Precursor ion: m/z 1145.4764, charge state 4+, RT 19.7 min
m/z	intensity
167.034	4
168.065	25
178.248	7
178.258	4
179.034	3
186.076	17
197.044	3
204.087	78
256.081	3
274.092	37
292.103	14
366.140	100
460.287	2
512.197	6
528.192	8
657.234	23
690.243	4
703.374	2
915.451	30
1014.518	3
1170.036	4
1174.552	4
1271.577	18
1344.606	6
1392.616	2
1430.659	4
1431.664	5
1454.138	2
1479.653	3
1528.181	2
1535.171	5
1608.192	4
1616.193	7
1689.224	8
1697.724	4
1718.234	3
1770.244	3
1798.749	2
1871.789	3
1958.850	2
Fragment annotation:
460.287,y4
703.374,y6
915.451,y8
1014.518,y9
1174.552,y10
1392.616,y12
1479.653,y13
168.065,ox HexNAc-2H2O
186.076,ox HexNAc-H2O
204.087,ox HexNAc
366.140,ox HexHexNAc
512.197,ox HexHexNAcFuc
528.192,ox Hex2HexNAc
1170.036,Y0^2
1271.577,Y1^2
1344.606,Y1+Fuc^2
1454.138,Y3^2
1535.171,Y4^2
1616.193,Y5^2
Rank 1: GLTFQQNASSMC[Carbamidomethyl]VPDQDTAIR carrying about 2239 Da of N-glycan of unsettled composition, taking the precursor as the M+1 isotope peak
Est. probability: 90%

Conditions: Sample origin: Homo sapiens. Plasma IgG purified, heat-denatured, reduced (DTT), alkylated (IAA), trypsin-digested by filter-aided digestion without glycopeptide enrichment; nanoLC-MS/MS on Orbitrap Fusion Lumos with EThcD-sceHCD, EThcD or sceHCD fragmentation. Digestion enzyme: trypsin. Instrument: Orbitrap Fusion Lumos; fragmentation: HCD.